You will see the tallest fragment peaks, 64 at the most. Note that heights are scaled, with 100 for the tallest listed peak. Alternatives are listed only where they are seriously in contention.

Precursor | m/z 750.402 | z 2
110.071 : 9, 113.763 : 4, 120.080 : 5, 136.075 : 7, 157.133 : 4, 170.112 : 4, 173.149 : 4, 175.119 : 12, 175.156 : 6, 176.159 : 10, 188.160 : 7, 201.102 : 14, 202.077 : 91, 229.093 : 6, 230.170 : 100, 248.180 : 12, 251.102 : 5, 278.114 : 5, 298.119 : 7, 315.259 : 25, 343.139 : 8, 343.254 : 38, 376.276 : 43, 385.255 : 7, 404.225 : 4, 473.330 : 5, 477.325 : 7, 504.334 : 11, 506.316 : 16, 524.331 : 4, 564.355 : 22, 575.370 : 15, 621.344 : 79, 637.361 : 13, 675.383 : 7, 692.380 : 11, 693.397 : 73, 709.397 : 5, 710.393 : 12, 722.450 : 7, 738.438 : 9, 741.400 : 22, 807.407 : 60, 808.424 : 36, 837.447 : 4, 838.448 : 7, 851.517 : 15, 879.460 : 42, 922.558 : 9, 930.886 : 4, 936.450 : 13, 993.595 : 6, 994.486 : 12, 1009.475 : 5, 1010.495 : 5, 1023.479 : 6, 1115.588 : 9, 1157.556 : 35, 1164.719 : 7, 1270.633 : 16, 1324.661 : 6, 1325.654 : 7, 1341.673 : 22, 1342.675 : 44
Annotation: 376.276: y1 +K(+229.16) | 477.325: y2 +T | 564.355: y3 +S | 693.397: y4 +E | 808.424: y5 +N(+0.98) | 879.460: y6 +A | 994.486: y7 +D | 1157.556: y8 +Y | 343.254: b1 +(+229.16)-L | 506.316: b2 +Y | 621.344: b3 +D | 692.380: b4 +A | 807.407: b5 +N(+0.98) | 936.450: b6 +E | 1023.479: b7 +S | 675.383: y4-H2O | 315.259: a1 | 741.400: precursor-H2O^2 | 136.075: immonium Y | 230.170: whole tag
Possible peptides:
1. (+229.16)-LYDAN(+0.98)ESTK(+229.16) - very high
Mods: a TMT 6/10/11-plex tag on the N-terminus, deamidation on N5 and a TMT 6/10/11-plex tag on K9; Elemental formula: C60[13C]8H108N12[15N]2O23; Monoisotopic mass: 1498.7921 Da; Explained intensity: 58%; Bonds covered: 8 of 8; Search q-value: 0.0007

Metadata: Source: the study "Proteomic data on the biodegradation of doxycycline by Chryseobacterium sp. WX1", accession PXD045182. This one is from Chryseobacterium sp. P567. Proteins were cut into peptides with trypsin. The fragmentation method was HCD, and the measurements were made on Orbitrap Exploris 480.